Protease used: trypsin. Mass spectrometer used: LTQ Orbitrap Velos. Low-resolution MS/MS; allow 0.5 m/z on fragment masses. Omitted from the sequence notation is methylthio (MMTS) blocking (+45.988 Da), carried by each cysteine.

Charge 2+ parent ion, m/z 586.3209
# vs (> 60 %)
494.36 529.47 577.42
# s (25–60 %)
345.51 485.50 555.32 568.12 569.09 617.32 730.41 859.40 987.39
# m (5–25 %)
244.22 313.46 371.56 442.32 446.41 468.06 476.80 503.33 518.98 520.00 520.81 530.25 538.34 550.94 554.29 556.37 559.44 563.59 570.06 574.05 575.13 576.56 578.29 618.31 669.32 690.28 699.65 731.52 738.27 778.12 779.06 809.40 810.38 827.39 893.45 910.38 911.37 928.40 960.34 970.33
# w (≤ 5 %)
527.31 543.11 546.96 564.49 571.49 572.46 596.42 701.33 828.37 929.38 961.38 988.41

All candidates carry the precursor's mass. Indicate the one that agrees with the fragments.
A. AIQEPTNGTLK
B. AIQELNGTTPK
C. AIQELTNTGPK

Candidate B.

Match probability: 99%
Peak identities: 244.22 y2, 442.32 b4, 446.41 y4, 494.36 y9++, 503.33 y5, 527.31 a5, 538.34 b5-NH3, 550.94 y10++, 555.32 b5, 556.37 b5 isotope, 577.42 parent-H2O++, 617.32 y6, 618.31 y6 isotope, 669.32 b6, 730.41 y7, 731.52 y7 isotope, 809.40 b8-H2O, 810.38 b8-NH3, 827.39 b8, 828.37 b8 isotope, 859.40 y8, 910.38 b9-H2O, 911.37 b9-H2O isotope, 928.40 b9, 929.38 b9 isotope, 987.39 y9, 988.41 y9 isotope